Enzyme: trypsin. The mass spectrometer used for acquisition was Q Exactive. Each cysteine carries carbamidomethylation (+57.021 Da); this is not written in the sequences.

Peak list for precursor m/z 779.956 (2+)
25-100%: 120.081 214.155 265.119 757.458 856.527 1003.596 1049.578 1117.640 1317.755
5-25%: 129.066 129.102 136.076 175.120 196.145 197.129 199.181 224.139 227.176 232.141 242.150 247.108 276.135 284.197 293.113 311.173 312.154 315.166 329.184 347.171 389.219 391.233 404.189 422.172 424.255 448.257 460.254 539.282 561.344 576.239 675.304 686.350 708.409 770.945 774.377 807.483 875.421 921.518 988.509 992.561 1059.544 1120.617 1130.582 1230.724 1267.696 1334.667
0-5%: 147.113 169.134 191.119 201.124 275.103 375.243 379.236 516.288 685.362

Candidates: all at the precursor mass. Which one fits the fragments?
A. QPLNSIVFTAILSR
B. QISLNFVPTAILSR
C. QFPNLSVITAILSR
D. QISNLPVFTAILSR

It's B: QISLNFVPTAILSR.

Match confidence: 99%
Fragment ions:
175.120,y1
757.458,y7
379.236,y7²⁺
856.527,y8
1003.596,y9
1117.640,y10
1230.724,y11
1317.755,y12
242.150,b2
329.184,b3
224.139,b2-H2O
311.173,b3-H2O
312.154,b3-NH3
424.255,b4-H2O
539.282,b5-NH3
685.362,b6-H2O
686.350,b6-NH3
214.155,a2
770.945,prec-H2O²⁺
169.134,int. VP-CO
197.129,int. VP
201.124,int. IS
315.166,int. SLN
120.081,immonium F
Apparently also in the isolation window: ILGFAALTVVGDGDGR, charge 2, m/z 780.92; its peaks: b2 227.176, y2 232.141, b3 284.197, y3 347.171, y4 404.189, y6 576.239, y7 675.304, y8 774.377, y9 875.421, y10 988.509, y11 1059.544, y12 1130.582, y14 1334.667